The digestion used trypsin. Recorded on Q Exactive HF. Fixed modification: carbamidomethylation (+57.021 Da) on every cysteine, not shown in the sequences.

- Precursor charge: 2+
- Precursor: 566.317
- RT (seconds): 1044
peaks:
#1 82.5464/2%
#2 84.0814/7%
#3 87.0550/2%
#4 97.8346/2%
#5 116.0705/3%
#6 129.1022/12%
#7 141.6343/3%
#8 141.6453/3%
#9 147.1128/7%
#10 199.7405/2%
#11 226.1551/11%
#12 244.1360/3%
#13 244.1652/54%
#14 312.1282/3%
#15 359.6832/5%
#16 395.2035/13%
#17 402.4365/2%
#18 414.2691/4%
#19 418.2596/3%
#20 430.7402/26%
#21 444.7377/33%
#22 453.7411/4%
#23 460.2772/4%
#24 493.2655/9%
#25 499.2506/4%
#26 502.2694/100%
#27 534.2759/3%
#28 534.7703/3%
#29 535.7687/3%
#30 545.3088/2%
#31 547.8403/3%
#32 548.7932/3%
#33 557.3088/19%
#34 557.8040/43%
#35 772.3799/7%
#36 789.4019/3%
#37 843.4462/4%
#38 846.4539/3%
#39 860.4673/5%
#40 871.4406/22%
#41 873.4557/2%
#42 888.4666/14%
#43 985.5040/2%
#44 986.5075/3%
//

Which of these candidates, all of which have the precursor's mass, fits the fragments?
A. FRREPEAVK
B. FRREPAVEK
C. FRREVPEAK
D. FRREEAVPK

FRREEAVPK, choice D.

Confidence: firm, 99%
Ion assignments:
147.11 y1
244.17 y2
414.27 y4
460.28 b3
359.68 b5++
789.40 b6
395.20 b6++
888.47 b7
444.74 b7++
493.27 b8++
129.10 y1-H2O
226.16 y2-H2O
772.38 b6-NH3
871.44 b7-NH3
860.47 a7
557.31 p-H2O++
557.80 p-NH3++
84.08 Imm-K-NH3